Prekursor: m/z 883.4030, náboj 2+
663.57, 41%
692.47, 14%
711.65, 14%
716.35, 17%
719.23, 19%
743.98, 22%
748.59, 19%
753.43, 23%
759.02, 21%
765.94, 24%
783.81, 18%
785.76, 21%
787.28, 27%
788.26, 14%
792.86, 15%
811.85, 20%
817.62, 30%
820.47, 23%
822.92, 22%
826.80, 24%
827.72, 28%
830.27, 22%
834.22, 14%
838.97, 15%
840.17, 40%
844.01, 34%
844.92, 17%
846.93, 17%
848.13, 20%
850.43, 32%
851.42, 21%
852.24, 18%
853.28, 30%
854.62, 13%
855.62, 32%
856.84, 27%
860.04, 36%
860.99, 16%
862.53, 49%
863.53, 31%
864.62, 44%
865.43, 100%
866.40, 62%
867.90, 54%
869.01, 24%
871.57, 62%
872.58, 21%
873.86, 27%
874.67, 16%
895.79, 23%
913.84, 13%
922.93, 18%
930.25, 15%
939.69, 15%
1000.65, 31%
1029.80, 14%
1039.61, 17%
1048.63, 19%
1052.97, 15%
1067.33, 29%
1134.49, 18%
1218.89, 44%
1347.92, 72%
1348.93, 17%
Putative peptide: AM[+15.9949]TVEW[+31.9898]SSYSQSLTK (0.90)
Modifications: oxidation on M2 and dioxidation on W6; Precursor mass error: +2.2 ppm; Measured neutral mass: 1764.791 Da; Stretches of unproven order: M2-V4, S10-K15
Fragment assignments: 663.57 is y(6), 826.80 is y(7), 913.84 is y(8), 1000.65 is y(9), 1218.89 is y(10), 1347.92 is y(11), 848.13 is y(14)(2+), 748.59 is b(6)-18, 1348.93 is y(11) isotope

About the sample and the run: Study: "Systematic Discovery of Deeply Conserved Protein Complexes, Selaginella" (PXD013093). Sample species: Selaginella moellendorffii. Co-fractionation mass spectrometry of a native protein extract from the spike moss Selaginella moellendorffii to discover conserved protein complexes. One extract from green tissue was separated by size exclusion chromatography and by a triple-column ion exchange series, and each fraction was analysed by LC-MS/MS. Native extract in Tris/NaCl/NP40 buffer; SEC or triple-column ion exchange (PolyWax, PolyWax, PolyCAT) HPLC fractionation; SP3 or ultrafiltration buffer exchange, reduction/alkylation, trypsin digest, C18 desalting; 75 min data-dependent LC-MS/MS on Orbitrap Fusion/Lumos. Sample details: run type: fraction series; material: green tissue; extract: native protein extract, size exclusion chromatography; fraction: SEC fraction 12. For digestion, trypsin was used. Instrument = Orbitrap Fusion Lumos. Fragment masses are of low resolution, good to about 0.5 m/z.